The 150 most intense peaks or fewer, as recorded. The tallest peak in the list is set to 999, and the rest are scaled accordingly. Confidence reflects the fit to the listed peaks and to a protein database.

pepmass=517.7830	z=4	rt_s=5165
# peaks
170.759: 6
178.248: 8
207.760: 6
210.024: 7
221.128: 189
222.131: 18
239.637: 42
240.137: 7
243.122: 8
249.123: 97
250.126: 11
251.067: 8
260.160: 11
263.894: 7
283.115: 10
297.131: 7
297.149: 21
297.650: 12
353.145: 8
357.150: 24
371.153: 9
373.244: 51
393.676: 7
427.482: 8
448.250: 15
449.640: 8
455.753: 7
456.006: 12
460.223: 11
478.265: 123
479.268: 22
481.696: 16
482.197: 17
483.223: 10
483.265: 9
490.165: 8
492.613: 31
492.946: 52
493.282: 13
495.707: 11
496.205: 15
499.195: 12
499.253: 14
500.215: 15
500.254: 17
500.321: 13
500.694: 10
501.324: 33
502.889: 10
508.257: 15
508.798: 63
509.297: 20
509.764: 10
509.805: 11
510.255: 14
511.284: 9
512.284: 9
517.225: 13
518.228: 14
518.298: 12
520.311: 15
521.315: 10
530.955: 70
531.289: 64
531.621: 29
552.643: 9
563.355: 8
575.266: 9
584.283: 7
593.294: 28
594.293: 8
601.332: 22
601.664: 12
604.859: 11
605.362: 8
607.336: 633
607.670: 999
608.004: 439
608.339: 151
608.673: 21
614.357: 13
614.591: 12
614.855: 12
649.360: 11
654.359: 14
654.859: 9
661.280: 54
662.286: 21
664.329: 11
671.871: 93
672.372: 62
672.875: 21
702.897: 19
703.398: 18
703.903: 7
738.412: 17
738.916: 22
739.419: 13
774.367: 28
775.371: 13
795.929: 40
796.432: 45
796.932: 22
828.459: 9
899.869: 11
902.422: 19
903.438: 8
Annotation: 478.27 [y4], 239.64 [y4++], 593.29 [y5], 297.15 [y5++], 664.33 [y6], 607.34 [y16+++], 455.75 [y16++++], 249.12 [b2], 702.90 [b12++], 738.41 [b13++], 492.61 [b13+++], 795.93 [b14++], 530.96 [b14+++], 796.43 [y14-H2O++], 512.28 [b5-H2O], 221.13 [a2], 371.15 [internal-ADPS], 222.13 [a2 isotope], 240.14 [y4++ isotope], 250.13 [b2 isotope], 297.65 [y5++ isotope], 456.01 [y16++++ isotope], 479.27 [y4 isotope], 492.95 [b13+++ isotope], 493.28 [b13+++ 2nd isotope], 531.29 [b14+++ isotope], 531.62 [b14+++ 2nd isotope], 594.29 [y5 isotope], 607.67 [y16+++ isotope], 608.00 [y16+++ 2nd isotope], 608.34 [y16+++ 3rd isotope], 703.40 [b12++ isotope], 703.90 [b12++ 2nd isotope], 738.92 [b13++ isotope], 739.42 [b13++ 2nd isotope], 796.93 [y14-H2O++ isotope]
Call: TFPLAQKVKDYLADPSKF (prob. 0.60)

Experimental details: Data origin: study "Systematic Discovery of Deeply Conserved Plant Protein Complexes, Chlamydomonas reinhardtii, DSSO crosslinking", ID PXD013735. This sample is of Chlamydomonas reinhardtii origin. The sample: run type: fraction series; strain: UTEX 90; material: whole-cell native extract; treatment: DSSO crosslinking (0.5 mM, 1 hour); extract: size exclusion chromatography fraction of native extract; fraction: SEC fraction 6. Digestion: chymotrypsin. Fragmentation: CID; instrument: Orbitrap Fusion Lumos.